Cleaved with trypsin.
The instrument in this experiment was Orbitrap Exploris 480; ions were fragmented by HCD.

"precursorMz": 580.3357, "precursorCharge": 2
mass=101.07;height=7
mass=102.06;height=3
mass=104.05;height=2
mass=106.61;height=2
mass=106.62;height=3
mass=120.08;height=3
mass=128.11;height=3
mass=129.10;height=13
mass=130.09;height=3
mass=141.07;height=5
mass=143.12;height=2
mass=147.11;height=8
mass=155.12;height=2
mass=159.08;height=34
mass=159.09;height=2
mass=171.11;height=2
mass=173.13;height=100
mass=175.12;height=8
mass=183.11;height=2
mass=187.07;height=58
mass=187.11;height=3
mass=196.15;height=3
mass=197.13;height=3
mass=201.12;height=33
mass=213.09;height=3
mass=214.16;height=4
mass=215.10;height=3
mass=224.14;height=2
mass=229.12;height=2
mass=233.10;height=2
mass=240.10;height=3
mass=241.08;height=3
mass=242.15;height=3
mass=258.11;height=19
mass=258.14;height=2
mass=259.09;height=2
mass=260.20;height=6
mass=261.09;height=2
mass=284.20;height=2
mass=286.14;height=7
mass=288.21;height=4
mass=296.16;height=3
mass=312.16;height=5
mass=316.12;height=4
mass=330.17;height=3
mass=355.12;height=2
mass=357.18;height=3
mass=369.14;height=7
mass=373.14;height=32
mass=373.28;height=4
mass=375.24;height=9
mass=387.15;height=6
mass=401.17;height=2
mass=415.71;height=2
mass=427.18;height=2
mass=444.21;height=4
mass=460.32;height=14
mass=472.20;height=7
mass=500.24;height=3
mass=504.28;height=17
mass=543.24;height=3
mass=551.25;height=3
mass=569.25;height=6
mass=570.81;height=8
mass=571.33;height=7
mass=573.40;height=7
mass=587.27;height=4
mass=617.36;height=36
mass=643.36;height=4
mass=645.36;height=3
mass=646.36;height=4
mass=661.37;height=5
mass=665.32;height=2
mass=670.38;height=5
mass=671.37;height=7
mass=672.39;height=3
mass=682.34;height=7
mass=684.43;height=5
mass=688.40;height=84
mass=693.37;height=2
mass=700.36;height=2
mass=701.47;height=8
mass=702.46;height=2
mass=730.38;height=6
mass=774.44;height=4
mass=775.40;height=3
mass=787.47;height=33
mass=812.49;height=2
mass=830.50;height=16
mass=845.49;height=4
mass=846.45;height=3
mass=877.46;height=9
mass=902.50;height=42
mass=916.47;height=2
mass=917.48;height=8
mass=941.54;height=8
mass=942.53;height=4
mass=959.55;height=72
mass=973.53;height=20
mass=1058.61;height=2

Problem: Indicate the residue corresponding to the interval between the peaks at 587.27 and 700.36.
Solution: The difference is 113.09, which corresponds to leucine or isoleucine (L/I), residue mass 113.08.

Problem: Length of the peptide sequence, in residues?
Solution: Peptide length = 10 residues.

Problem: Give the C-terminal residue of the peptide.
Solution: Lysine, K.

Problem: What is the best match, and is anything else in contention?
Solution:
- TVEEQLSILK | near certain, 99%

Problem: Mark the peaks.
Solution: y1 at 147.11 | y2 at 260.20 | y3 at 373.28 | y4 at 460.32 | y5 at 573.40 | y6 at 701.47 | y7 at 830.50 | y8 at 959.55 | y9 at 1058.61 | b2 at 201.12 | b3 at 330.17 | b5 at 587.27 | b6 at 700.36 | y1-H2O at 129.10 | y1-NH3 at 130.09 | y6-NH3 at 684.43 | y7-H2O at 812.49 | y8-H2O at 941.54 | y8-NH3 at 942.53 | b2-H2O at 183.11 | b3-H2O at 312.16 | b5-H2O at 569.25 | b6-H2O at 682.34 | a2 at 173.13 | prec-H2O^2 at 571.33 | internal EEQ-H2O at 369.14 | internal EEQ at 387.15 | internal EEQL at 500.24 | Imm-Q at 101.07 | Imm-E at 102.06
Apparently also in the isolation window: DAADVAIESIR, charge 2, m/z 580.30; its peaks: y1 at 175.12 | b2 at 187.07 | b3 at 258.11 | y2 at 288.21 | b4 at 373.14 | y3 at 375.24 | y4 at 504.28 | b6 at 543.24 | y5 at 617.36 | y6 at 688.40 | y7 at 787.47 | y8 at 902.50 | y9 at 973.53